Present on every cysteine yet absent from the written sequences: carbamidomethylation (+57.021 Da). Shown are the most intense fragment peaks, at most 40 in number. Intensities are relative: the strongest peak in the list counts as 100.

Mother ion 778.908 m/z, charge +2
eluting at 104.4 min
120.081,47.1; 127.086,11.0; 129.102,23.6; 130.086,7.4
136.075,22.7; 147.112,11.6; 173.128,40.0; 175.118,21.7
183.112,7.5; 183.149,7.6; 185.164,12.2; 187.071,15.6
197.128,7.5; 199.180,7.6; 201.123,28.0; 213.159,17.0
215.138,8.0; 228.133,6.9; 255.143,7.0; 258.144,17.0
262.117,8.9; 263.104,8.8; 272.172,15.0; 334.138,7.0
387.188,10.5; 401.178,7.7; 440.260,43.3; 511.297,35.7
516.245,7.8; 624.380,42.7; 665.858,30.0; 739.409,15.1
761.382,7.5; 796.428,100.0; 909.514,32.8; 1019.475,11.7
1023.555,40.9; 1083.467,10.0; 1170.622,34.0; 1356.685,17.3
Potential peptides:
1) SLGQ(+0.98)FNLGDIAPAPR, probability 0.99
Modifications: deamidation on Q4 | Elemental formula: C69H109N19O22 | Theoretical neutral mass: 1555.7995 Da | Bonds covered: 12 of 14 | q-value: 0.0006 | Observed mass: 1555.801 Da | Order not fixed by the main ion series: S1-L2, P12-A13
Annotated peaks: imm F = 120.08 | a2 = 173.13 | y1 = 175.12 | b2-H2O = 183.11 | internal GQ(+0.98) = 187.07 | b2 = 201.12 | internal NL = 228.13 | y2-NH3 = 255.14 | b3 = 258.14 | internal FN = 262.12 | y2 = 272.17 | internal GQ(+0.98)F = 334.14 | b4 = 387.19 | y4 = 440.26 | y5 = 511.30 | b5-H2O = 516.25 | y6 = 624.38 | y7 = 739.41 | b7 = 761.38 | y8 = 796.43 | y9 = 909.51 | y10 = 1023.56 | y11 = 1170.62 | y13 = 1356.69

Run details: The digestion used trypsin. MS instrument: Q Exactive Plus | fragmentation: HCD.